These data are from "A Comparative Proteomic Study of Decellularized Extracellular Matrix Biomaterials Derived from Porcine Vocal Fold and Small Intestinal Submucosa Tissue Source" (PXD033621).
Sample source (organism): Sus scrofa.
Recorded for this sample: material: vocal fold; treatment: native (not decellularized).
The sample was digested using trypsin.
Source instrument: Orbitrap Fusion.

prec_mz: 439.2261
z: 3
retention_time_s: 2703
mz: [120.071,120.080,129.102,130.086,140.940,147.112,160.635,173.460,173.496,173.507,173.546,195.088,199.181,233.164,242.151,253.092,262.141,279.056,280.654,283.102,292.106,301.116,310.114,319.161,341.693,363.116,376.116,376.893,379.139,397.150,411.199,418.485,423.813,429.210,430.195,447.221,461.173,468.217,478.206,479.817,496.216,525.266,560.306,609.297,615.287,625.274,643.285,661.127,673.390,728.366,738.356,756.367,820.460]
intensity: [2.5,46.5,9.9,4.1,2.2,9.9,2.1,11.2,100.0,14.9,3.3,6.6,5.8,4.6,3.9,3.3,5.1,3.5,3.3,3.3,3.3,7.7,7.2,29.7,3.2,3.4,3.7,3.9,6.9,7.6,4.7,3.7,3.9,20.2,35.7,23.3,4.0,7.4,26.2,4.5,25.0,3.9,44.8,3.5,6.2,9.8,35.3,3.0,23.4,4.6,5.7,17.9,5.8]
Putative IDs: {"GHDSVFLIQGDK": "99%"}
Mods: none | Elemental formula: C58H90N16O19 | Monoisotopic mass: 1314.6568 Da | Explained intensity: 67% | Bonds covered: 10 of 11 | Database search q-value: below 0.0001 | Protein: Hemopexin (HPX, A0A8D1AI27) | Protein positions: 106-117 | Species: Sus scrofa
Peak annotations: imm(F) = 120.080, y_1-H2O = 129.102, y_1-NH3 = 130.086, y_1 = 147.112, b_2 = 195.088, IQ internal = 242.151, HD internal = 253.092, y_2 = 262.141, y_5^2 = 280.654, b_3-H2O = 292.106, QGD internal = 301.116, b_3 = 310.114, y_3 = 319.161, b_4-H2O = 379.139, b_4 = 397.150, y_4-H2O = 429.210, y_4-NH3 = 430.195, y_4 = 447.221, b_5-H2O = 478.206, b_5 = 496.216, y_5 = 560.306, a_6 = 615.287, b_6-H2O = 625.274, b_6 = 643.285, y_6 = 673.390, b_7-H2O = 738.356, b_7 = 756.367, y_7 = 820.460